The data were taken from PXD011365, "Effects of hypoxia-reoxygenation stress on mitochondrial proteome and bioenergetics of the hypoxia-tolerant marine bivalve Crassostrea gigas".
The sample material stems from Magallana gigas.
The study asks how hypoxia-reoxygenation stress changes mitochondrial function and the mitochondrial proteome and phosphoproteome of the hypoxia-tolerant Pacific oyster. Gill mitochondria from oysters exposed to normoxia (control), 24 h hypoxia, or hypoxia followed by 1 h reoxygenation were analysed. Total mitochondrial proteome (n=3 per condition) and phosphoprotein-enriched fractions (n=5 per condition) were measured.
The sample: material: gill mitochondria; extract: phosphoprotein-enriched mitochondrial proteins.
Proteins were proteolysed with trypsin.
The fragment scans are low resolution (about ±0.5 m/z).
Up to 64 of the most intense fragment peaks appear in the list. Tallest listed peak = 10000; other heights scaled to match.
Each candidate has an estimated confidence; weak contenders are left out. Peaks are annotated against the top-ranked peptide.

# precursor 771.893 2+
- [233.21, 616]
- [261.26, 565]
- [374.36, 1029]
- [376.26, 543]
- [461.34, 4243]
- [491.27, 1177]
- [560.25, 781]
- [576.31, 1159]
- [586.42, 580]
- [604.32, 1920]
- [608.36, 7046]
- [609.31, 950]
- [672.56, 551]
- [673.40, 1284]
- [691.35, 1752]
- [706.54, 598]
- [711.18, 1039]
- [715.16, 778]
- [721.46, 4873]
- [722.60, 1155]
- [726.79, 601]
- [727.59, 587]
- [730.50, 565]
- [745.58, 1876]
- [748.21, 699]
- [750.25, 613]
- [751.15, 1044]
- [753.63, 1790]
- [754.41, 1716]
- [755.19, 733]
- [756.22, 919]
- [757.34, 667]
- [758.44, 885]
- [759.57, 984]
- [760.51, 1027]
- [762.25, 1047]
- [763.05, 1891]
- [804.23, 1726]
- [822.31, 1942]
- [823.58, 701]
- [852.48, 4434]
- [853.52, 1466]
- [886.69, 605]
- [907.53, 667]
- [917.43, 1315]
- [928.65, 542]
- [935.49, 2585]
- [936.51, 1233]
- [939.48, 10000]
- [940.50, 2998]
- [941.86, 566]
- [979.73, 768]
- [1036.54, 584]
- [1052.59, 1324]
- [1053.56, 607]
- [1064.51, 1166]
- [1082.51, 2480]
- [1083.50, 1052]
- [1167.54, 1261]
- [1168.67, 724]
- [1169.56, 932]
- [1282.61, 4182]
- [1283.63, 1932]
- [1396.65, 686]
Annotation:
y(3): 374.36
y(4): 461.34
y(5): 608.36
y(6): 721.46
y(7): 852.48
y(8): 939.48
y(9): 1052.59
y(10): 1167.54
y(11): 1282.61
b(2): 261.26
b(3): 376.26
b(4): 491.27
b(5): 604.32
b(6): 691.35
b(7): 822.31
b(8): 935.49
b(9): 1082.51
b(10): 1169.56
b(11): 1283.63
b(12): 1396.65
y(12)-H2O^2: 706.54
b(5)-H2O: 586.42
b(6)-H2O: 673.40
b(8)-H2O: 917.43
b(9)-H2O: 1064.51
a(2): 233.21
a(5): 576.31
a(8): 907.53
prec-H2O^2: 763.05
y(5)+i: 609.31
y(6)+i: 722.60
y(7)+i: 853.52
b(8)+i: 936.51
y(8)+i: 940.50
y(9)+i: 1053.56
b(9)+i: 1083.50
y(10)+i: 1168.67
Sequence: LFDDLSMLFSNLK
How sure: highly likely
Modifications: none
Calculated monoisotopic mass: 1541.7800 Da
Matched intensity: 75%
Backbone bonds with an ion: 11 of 12
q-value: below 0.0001
Neutral mass: 1541.771 Da
Order taken from the database: L1-F2